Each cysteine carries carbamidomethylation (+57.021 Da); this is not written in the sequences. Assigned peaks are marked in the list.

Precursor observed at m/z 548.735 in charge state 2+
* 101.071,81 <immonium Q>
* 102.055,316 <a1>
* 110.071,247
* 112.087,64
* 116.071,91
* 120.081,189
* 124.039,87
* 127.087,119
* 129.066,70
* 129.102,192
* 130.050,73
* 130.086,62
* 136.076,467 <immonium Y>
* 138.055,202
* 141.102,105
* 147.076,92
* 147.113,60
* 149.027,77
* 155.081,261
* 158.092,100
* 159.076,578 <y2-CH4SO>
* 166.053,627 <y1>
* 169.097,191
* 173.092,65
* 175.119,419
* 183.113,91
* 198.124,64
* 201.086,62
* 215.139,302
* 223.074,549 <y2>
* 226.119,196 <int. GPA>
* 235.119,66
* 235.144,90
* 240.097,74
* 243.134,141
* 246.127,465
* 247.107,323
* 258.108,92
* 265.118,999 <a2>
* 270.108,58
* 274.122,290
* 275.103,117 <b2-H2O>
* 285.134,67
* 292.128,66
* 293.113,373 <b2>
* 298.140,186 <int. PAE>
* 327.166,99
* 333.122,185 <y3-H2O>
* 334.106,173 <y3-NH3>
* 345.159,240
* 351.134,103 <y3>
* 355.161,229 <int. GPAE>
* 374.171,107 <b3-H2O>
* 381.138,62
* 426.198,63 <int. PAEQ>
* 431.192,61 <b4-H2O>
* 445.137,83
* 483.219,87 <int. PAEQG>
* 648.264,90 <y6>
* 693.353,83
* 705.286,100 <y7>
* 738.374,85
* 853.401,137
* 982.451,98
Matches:
  EYVGPAEQGM[Oxidation] [very high, 99%]
Modifications: oxidation on M10
Monoisotopic mass: 1095.4543 Da
Share of listed intensity explained: 49%
Bond coverage: 6 of 9
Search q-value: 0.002
Termini: one end was not made by the enzyme
Order taken from the database: E1-Y2, P5-E7

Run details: Derived from Synechococcus elongatus PCC 7942 = FACHB-805. Conditions of this sample: strain: PCC 7942; material: isolated thylakoid membranes; genotype: wild type; medium: BG11; treatment: growth light (40 µmol photons m-2 s-1); time: 14 days. The protease here was trypsin. These spectra were measured on Q Exactive.